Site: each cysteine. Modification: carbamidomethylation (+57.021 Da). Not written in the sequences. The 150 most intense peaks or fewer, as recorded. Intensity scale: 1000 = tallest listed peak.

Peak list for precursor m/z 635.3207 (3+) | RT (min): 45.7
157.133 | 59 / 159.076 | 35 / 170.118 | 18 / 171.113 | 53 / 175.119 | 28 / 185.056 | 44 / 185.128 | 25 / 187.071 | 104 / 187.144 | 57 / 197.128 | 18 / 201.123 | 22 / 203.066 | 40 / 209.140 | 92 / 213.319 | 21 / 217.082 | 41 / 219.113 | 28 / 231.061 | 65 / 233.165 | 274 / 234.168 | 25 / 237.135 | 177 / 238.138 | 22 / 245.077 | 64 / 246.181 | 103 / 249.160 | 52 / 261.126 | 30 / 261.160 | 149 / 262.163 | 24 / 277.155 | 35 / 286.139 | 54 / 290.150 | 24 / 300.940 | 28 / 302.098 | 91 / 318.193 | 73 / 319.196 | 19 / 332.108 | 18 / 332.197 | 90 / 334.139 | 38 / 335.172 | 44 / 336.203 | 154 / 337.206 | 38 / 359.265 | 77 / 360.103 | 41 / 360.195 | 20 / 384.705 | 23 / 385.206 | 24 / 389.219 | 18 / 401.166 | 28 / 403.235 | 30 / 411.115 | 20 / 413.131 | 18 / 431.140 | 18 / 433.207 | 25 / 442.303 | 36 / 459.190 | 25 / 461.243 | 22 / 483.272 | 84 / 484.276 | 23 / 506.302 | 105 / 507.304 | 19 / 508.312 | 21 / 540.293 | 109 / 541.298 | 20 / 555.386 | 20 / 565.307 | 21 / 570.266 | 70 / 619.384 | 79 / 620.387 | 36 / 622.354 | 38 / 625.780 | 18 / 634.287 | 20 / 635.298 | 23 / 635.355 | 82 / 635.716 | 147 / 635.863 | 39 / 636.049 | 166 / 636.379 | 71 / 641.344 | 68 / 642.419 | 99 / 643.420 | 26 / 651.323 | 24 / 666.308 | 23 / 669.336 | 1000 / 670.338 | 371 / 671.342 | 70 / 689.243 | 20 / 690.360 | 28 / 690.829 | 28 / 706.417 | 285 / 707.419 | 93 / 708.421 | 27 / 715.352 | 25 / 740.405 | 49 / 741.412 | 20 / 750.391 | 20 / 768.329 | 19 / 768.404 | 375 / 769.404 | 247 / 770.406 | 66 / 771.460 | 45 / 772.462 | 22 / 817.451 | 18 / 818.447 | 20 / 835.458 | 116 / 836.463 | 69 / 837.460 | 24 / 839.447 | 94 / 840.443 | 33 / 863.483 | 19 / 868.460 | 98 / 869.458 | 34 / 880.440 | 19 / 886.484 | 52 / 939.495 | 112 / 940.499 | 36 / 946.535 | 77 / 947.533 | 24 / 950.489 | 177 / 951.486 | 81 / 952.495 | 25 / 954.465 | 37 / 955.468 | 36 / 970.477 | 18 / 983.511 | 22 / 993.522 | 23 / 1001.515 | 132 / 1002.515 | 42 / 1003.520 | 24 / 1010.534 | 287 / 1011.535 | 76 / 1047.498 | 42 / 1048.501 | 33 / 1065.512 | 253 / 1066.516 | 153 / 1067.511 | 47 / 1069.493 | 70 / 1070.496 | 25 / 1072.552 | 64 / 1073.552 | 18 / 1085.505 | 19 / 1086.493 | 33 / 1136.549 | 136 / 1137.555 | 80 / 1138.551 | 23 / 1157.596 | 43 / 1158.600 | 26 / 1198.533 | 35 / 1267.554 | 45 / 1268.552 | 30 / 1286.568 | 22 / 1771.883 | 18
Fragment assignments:
- y2 +VK, 246.18
- y3 +I, 359.27
- y4 +M(+15.99), 506.30
- y5 +L, 619.38
- y6 +S, 706.42
- y7 +E, 835.46
- y8 +D, 950.49
- y9 +D, 1065.51
- y10 +A, 1136.55
- b2 +HV, 237.14
- b3 +V, 336.20
- b4 +F, 483.27
- b5 +G, 540.29
- b6 +E, 669.34
- b6++, 335.17
- b7 +V, 768.40
- b7++, 384.71
- b8 +A, 839.45
- b9 +D, 954.47
- b10 +D, 1069.49
- b11 +E, 1198.53
- y4-CH4SO, 442.30
- y5-CH4SO, 555.39
- y6-CH4SO, 642.42
- y7-CH4SO, 771.46
- y7-H2O, 817.45
- y8-CH4SO, 886.48
- y9-CH4SO, 1001.52
- y9-H2O, 1047.50
- y10-CH4SO, 1072.55
- b3-H2O, 318.19
- b6-H2O, 651.32
- b7-H2O, 750.39
- b12-H2O, 1267.55
- b13-H2O++, 690.83
- a2, 209.14
- a6, 641.34
- a7, 740.41
- GE-CO internal, 159.08
- VA internal, 171.11
- GE internal, 187.07
- SL internal, 201.12
- DD-CO internal, 203.07
- ES internal, 217.08
- DD internal, 231.06
- DE internal, 245.08
- LM(+15.99) internal, 261.13
- GEV internal, 286.14
- ADD internal, 302.10
- DES internal, 332.11
- FGE internal, 334.14
- DDE internal, 360.10
- M(+15.99)IV internal, 360.20
- VADD internal, 401.17
- VVFG internal, 403.24
- ADDE internal, 431.14
- VFGE internal, 433.21
- SLM(+15.99)I internal, 461.24
- b2 isotope, 238.14
- b3-H2O isotope, 319.20
- b3 isotope, 337.21
- b4 isotope, 484.28
- y4 isotope, 507.30
- b5 isotope, 541.30
- y5 isotope, 620.39
- y6-CH4SO isotope, 643.42
- b6 isotope, 670.34
- b6 2nd isotope, 671.34
- y6 isotope, 707.42
- y6 2nd isotope, 708.42
- a7 isotope, 741.41
- b7 isotope, 769.40
- b7 2nd isotope, 770.41
- y7-CH4SO isotope, 772.46
- y7 isotope, 836.46
- y7 2nd isotope, 837.46
- y8 isotope, 951.49
- y8 2nd isotope, 952.50
- b9 isotope, 955.47
- y9-CH4SO isotope, 1002.52
- y9-CH4SO 2nd isotope, 1003.52
- y9-H2O isotope, 1048.50
- y9 isotope, 1066.52
- y9 2nd isotope, 1067.51
- b10 isotope, 1070.50
- y10-CH4SO isotope, 1073.55
- y10 isotope, 1137.56
- y10 2nd isotope, 1138.55
- b12-H2O isotope, 1268.55
Proposed sequence: HVVFGEVADDESLM(+15.99)IVK (confidence 99%)
Modifications: oxidation on M14; Formula: C84H134N20O28S; Calculated monoisotopic mass: 1902.9397 Da; Precursor error: +0.3 ppm; Explained intensity: 70%; Cleavages seen: 14 of 16; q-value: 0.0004

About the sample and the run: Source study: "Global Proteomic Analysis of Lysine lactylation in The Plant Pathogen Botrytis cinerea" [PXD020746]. Conditions of this sample: organism: Botrytis cinerea; strain: B05.10; material: mycelium; genotype: wild type; medium: YEPD; extract: anti-lactyllysine enriched tryptic peptides. The proteins were cleaved with trypsin. The instrument in this experiment was Q Exactive HF; ions were fragmented by HCD.